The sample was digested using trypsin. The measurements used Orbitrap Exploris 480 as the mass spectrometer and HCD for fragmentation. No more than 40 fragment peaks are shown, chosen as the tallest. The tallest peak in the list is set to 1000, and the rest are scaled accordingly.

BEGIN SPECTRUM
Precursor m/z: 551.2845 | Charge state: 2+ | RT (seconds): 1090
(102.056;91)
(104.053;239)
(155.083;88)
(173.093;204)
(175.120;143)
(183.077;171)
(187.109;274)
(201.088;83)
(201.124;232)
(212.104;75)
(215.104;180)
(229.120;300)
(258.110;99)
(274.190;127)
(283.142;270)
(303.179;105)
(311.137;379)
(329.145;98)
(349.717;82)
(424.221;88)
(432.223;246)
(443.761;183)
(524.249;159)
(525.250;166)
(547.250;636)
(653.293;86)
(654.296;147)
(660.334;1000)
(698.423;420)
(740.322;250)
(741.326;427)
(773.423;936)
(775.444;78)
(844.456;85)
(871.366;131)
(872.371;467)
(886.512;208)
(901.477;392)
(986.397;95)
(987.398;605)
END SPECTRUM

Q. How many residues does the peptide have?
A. The peptide is 11 residues long.

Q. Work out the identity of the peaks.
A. 660.33: y6; 773.42: y7; 547.25: y5; 901.48: y9; 311.14: b4-H2O; 432.22: y4; 173.09: a2; 183.08: b2-H2O; 175.12: y1; 303.18: y3; 258.11: b3; 329.15: b4; 102.06: a1; 424.22: b5-H2O; 844.46: y8; 201.09: b2

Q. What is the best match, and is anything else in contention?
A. EAGALLDEAGR
Reliability: firm
Alternative assignments: none
Probably co-isolated: IDMSEYGER, charge 2, m/z 550.24; its peaks: 229.12: b2; 524.25: y4; 653.29: y5; 740.32: y6; 871.37: y7; 986.40: y8